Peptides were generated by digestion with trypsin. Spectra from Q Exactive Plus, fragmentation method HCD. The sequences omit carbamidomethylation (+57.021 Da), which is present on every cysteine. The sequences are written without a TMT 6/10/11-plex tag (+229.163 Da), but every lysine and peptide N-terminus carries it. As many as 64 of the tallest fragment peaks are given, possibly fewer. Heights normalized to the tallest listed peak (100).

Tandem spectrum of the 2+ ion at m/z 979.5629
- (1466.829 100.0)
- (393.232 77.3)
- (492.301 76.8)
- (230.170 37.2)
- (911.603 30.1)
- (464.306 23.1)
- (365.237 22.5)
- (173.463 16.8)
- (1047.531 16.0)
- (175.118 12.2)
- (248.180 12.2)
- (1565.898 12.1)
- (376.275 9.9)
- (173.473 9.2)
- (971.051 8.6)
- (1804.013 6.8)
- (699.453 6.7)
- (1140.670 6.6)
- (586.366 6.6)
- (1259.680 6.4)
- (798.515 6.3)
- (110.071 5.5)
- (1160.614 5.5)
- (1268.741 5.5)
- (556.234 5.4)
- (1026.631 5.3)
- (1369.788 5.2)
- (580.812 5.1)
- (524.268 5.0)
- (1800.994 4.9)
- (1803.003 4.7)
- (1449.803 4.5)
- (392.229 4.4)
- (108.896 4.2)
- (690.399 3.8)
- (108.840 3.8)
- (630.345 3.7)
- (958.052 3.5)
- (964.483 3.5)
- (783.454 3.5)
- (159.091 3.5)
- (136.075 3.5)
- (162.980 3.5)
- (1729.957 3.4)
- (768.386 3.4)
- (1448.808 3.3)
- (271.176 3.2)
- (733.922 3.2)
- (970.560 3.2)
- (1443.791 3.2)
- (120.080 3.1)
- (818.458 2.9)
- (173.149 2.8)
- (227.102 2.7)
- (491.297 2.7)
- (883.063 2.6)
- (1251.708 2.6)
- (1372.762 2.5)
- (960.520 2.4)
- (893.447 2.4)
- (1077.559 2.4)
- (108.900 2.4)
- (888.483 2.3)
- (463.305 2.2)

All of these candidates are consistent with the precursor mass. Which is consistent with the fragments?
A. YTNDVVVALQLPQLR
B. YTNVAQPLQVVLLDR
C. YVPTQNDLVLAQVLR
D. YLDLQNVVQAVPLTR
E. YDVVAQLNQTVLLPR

Which one? C, YVPTQNDLVLAQVLR. The b and y ion matches total 4 for A, 4 for B, 22 for C, 4 for D and 4 for E.

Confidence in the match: 99%
Peaks accounted for: 1466.829 = y_13, 393.232 = b_1, 492.301 = b_2, 230.170 = cleaved tag, 911.603 = y_8, 464.306 = a_2, 365.237 = a_1, 1047.531 = b_7, 175.118 = y_1, 1565.898 = y_14, 971.051 = precursor-17^2, 699.453 = y_6, 1140.670 = y_10, 586.366 = y_5, 1259.680 = b_9, 798.515 = y_7, 1160.614 = b_8, 1268.741 = y_11, 556.234 = PTQND internal, 1026.631 = y_9, 1369.788 = y_12, 1449.803 = y_13-17, 690.399 = b_4, 783.454 = y_14^2, 136.075 = Y immonium, 1448.808 = y_13-18, 271.176 = y_2-17, 733.922 = y_13^2, 970.560 = precursor-18^2, 1443.791 = b_11, 818.458 = b_5, 1251.708 = y_11-17, 1372.762 = b_10